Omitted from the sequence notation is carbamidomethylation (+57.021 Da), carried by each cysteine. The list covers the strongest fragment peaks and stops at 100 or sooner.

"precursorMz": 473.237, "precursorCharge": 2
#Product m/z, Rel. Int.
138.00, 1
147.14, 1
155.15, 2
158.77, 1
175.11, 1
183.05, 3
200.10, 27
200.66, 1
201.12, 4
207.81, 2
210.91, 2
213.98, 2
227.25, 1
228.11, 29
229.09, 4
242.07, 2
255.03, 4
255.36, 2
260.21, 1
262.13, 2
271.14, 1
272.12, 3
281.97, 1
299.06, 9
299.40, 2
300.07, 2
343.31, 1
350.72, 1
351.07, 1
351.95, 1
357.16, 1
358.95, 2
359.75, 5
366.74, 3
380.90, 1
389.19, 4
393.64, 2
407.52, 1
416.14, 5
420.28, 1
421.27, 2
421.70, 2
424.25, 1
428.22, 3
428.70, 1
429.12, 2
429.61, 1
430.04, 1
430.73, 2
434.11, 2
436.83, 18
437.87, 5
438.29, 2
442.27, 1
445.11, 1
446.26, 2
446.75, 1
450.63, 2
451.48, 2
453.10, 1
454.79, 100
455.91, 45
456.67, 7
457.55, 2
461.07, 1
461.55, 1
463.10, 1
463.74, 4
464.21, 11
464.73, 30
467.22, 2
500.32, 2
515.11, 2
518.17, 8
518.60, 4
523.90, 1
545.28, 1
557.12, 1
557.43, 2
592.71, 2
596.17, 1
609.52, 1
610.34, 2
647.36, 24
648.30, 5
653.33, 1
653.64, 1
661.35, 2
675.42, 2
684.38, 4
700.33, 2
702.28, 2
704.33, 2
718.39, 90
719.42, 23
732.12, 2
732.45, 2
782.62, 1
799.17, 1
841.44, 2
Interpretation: NLAEENQK - very high
PTMs: none
Matched intensity: 41%
Bonds covered: 5 of 7
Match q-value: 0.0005
Explained peaks: 718.39 (y6), 228.11 (b2), 200.10 (a2), 647.36 (y5), 719.42 (y6 isotope), 464.21 (parent-H2O++), 299.06 (b3), 518.17 (y4), 648.30 (y5 isotope), 416.14 (y7++), 359.75 (y6++), 389.19 (y3), 428.22 (b4)

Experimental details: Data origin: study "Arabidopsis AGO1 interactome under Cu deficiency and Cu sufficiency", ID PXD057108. The sample material stems from Arabidopsis thaliana. Conditions of this sample: strain: Col-0; material: seedlings; time: 12 days growth; extract: Strep-Tactin affinity purification of TST-AGO1 complexes. Proteins were cut into peptides with trypsin. Mass spectrometer: Orbitrap Fusion. Fragmentation method: CID. Fragment masses are of low resolution, good to about 0.5 m/z.